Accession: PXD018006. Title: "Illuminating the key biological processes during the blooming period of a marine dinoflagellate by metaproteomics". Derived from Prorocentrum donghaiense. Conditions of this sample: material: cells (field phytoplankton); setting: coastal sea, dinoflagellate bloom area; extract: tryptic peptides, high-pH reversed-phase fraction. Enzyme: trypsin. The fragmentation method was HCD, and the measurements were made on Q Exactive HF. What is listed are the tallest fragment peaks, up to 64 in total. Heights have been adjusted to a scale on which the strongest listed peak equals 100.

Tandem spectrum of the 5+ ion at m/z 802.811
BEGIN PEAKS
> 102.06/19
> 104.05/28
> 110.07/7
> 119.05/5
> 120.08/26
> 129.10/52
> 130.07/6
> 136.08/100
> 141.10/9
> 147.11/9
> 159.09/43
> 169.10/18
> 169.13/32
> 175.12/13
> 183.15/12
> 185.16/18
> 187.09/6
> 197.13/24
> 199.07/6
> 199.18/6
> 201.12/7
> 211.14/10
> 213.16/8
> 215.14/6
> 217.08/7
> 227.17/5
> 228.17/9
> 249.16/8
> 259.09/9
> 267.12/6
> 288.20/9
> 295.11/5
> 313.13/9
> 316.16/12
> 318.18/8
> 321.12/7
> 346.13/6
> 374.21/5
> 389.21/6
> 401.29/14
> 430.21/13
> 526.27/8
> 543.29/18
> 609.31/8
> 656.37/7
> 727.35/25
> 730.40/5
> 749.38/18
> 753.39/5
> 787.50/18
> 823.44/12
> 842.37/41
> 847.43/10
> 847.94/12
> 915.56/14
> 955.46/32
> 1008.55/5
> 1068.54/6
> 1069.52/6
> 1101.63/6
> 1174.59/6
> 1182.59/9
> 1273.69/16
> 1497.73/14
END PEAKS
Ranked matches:
* KVPLYEHIAALAGNSSEEMYLPVPAFNIIN[Deamidated]GGSHAGNK | very likely
Molecular formula: C180H277N47O55S
Monoisotopic mass: 4009.0044 Da
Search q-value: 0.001
Order not fixed by the main ion series: K1-V2, P3-L21, P22-V23, P24-F26, G31-S33, G36-N37
Interpreted peaks:
136.08 immonium Y
129.10 y1-H2O
842.37 y9
169.13 internal-VP-CO
955.46 y10
104.05 immonium M
120.08 immonium F
727.35 y8
197.13 internal-VP
102.06 immonium E
543.29 internal-PAFNI
749.38 y15^2+
169.10 internal-PA
1497.73 y15
430.21 internal-PAFN
847.94 y17^2+ iso1
316.16 internal-PAF
211.14 b2-NH3
847.43 y17^2+
141.10 internal-PA-CO
228.17 b2
259.09 internal-EE
1182.59 y12
147.11 y1
526.27 y5
318.18 y3
656.37 internal-PAFNII
110.07 immonium H
217.08 internal-SE
267.12 internal-MY-CO
389.21 y4
199.07 internal-SE-H2O
1068.54 y11
199.18 internal-II-CO
346.13 internal-SEE
730.40 b14-H2O^2+
227.17 internal-II
753.39 internal-PLYEHI
295.11 internal-MY
374.21 internal-PLY